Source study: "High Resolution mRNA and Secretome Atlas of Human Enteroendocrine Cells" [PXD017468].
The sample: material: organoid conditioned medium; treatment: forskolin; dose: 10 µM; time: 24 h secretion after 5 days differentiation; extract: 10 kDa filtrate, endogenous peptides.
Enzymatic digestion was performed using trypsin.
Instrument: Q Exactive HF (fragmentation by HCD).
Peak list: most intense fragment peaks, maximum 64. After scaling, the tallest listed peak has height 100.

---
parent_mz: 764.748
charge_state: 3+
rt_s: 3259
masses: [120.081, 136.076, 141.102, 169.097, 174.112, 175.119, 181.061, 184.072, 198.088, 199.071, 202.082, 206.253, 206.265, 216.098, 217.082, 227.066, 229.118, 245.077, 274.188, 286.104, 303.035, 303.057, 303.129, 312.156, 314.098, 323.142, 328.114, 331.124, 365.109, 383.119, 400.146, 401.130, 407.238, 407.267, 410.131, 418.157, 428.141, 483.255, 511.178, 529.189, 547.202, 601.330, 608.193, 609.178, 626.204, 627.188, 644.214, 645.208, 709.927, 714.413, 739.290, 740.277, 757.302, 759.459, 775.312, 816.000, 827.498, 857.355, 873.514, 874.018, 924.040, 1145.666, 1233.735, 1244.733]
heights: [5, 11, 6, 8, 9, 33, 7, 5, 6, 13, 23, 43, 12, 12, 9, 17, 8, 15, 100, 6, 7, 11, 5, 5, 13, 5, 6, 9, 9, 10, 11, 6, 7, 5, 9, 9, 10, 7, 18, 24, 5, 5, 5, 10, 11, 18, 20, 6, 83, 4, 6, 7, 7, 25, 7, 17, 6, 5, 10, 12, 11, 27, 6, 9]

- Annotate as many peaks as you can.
  175.119 is y(1) +R, 274.188 is y(2) +V, 601.330 is y(5) +TPE, 714.413 is y(6) +L, 827.498 is y(7) +I, 709.927 is y(13)++, 759.459 is y(14)++ +V, 816.000 is y(15)++ +L, 873.514 is y(16)++ +D, 924.040 is y(17)++ +T, 245.077 is b(2) +ED, 547.202 is b(5) +SNT, 775.312 is b(7) +DL, 483.255 is y(4)-NH3, 1233.735 is y(11)-NH3, 227.066 is b(2)-H2O, 314.098 is b(3)-H2O, 428.141 is b(4)-H2O, 529.189 is b(5)-H2O, 644.214 is b(6)-H2O, 757.302 is b(7)-H2O, 857.355 is b(8)-NH3, 217.082 is a(2), 141.102 is PA-CO internal, 169.097 is PA internal, 184.072 is SN-H2O internal, 198.088 is NT-H2O internal, 202.082 is SN internal, 216.098 is NT internal, 229.118 is DL internal, 303.129 is SNT internal, 331.124 is NTD internal, 418.157 is DSNT internal, 874.018 is y(16)++ 13C

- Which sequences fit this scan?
  EDSNTDLVPAPAVRILTPEVR
How sure: near certain
Other contenders: none

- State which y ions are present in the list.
  y1, y2, y5, y6, y7, y13, y14, y15, y16 and y17.

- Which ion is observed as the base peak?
  The m/z 274.188 peak is y(2), meaning the last 2 residues (VR), charge 1+.

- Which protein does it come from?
  Growth/differentiation factor 15 (GDF15, Q99988), residues 74 to 94.